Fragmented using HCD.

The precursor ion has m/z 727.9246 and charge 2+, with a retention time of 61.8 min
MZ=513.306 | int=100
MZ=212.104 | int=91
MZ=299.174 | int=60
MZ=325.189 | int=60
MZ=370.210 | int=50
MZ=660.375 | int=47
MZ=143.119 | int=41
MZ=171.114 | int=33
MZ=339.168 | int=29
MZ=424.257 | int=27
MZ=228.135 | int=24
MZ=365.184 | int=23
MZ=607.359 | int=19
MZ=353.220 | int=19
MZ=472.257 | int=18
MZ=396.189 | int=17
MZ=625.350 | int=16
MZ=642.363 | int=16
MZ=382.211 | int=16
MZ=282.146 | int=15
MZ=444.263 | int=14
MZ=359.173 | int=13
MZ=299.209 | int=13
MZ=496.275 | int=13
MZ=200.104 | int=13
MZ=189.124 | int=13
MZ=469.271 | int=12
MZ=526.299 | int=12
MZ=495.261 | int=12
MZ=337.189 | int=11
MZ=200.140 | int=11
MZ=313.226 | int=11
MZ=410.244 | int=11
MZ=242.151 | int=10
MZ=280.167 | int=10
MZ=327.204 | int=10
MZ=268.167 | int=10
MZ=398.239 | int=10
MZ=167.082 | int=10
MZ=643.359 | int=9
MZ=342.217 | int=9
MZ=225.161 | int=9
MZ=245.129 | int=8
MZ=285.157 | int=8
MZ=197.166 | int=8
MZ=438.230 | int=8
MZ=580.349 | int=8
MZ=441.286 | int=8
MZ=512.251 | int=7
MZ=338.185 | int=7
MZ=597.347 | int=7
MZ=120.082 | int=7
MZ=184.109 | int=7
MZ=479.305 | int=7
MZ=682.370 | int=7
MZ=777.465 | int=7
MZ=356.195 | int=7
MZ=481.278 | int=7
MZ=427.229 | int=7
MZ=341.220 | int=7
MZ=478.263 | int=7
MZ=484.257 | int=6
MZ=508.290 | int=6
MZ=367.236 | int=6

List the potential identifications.
- GLQAVGVGIFPNLGL (very strong, 99%)

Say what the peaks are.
{"imm(F)": 120.08, "a(2)+": 143.12, "b(2)+": 171.11, "y(2)+": 189.12, "internal-AVG": 228.14, "b(3)-NH3+": 282.15, "internal-NLG": 285.16, "b(3)+": 299.17, "internal-PNL": 325.19, "internal-AVGV": 327.20, "a(4)+": 342.22, "internal-QAVG": 356.20, "internal-FPN": 359.17, "b(4)+": 370.21, "internal-PNLG": 382.21, "y(4)-H2O+": 398.24, "internal-IFPN": 472.26, "y(5)-NH3+": 496.28, "b(6)-H2O+": 508.29, "y(5)+": 513.31, "b(6)+": 526.30, "b(7)-H2O+": 607.36, "y(6)+": 660.38, "b(9)-H2O+": 777.47}

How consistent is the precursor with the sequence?
The calculated m/z comes out at 727.9219, for an error of +3.7 ppm.